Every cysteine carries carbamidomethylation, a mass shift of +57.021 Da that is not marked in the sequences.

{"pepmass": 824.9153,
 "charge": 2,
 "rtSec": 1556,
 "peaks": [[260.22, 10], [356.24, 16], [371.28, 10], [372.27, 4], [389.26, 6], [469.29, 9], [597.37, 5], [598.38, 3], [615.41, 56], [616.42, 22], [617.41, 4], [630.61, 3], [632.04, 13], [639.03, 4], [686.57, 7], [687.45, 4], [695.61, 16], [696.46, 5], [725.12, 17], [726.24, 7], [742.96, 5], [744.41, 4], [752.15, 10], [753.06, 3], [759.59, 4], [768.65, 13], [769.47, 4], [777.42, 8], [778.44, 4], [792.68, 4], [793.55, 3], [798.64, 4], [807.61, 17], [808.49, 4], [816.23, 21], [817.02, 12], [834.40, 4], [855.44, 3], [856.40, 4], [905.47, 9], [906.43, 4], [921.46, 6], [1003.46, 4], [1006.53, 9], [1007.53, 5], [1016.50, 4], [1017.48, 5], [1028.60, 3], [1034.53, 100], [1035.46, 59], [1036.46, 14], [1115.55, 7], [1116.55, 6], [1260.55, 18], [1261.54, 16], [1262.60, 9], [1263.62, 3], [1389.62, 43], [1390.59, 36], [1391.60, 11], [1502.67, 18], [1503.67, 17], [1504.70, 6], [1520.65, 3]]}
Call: LSGEFSRQEPEELK, probability 0.99
Modifications: none | Calculated monoisotopic mass: 1647.8104 Da | Precursor error: +3.4 ppm | Intensity explained: 74% | Bond coverage: 11 of 13 | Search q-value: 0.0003
Assigned peaks:
  260.22 y2
  371.28 y3-H2O
  389.26 y3
  597.37 y5-H2O
  615.41 y5
  616.42 y5 13C
  632.04 y10²⁺
  725.12 y12²⁺
  744.41 y6
  752.15 b13²⁺
  768.65 y13²⁺
  777.42 b7
  778.44 b7 13C
  816.23 precursor-H2O²⁺
  855.44 y7-NH3
  905.47 b8
  906.43 b8 13C
  1006.53 a9
  1016.50 b9-H2O
  1017.48 b9-NH3
  1028.60 y8
  1034.53 b9
  1035.46 b9 13C
  1115.55 y9
  1116.55 y9 13C
  1260.55 b11
  1261.54 b11 13C
  1262.60 y10
  1263.62 y10 13C
  1389.62 b12
  1390.59 b12 13C
  1502.67 b13
  1503.67 b13 13C

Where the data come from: The sample: run type: standard; material: synthetic tryptic peptide pool. The mass spectrometer used was Orbitrap Fusion ETD, with CID as the fragmentation method. Fragments were measured at unit resolution, so match them within 0.5 m/z. Sample: chemically synthesised peptides.